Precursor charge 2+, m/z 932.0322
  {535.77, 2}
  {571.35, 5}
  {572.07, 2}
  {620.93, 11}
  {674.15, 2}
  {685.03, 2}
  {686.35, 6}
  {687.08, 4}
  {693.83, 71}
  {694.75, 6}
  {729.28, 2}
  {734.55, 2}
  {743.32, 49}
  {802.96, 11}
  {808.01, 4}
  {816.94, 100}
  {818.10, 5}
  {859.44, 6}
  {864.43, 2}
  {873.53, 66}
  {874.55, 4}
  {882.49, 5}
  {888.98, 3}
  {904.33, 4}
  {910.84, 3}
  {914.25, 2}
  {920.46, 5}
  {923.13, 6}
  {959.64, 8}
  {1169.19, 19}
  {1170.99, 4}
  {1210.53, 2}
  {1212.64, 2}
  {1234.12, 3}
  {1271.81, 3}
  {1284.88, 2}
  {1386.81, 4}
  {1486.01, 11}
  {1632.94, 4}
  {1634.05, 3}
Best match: (tmt)-LRPLSYPNTDVFLV
ID confidence: 0.99
Formula: C85[13C]4H140N19[15N]O23
Calculated monoisotopic mass: 1862.0505 Da
Cleavages seen: 6 of 13
Organism: Paratrimastix pyriformis
Measured neutral mass: 1862.050 Da
Cleavage: one end was not made by the enzyme
Order not shown by the fragments: L1-Y6, P7-T9
Fragment annotation:
693.83: b10²⁺ or y6
743.32: b11²⁺
816.94: b12²⁺
873.53: b13²⁺
904.33: y8
923.13: precursor-H2O²⁺
959.64: b6
1271.81: b9
1386.81: b10
1486.01: b11
1632.94: b12
1634.05: b12 isotope

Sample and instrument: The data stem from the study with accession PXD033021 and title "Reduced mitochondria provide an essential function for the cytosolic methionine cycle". Origin (species): Paratrimastix pyriformis. Peptides were generated by digestion with trypsin. MS2 spectra: CID, acquired on Orbitrap Fusion. Fragment masses are of low resolution, good to about 0.5 m/z.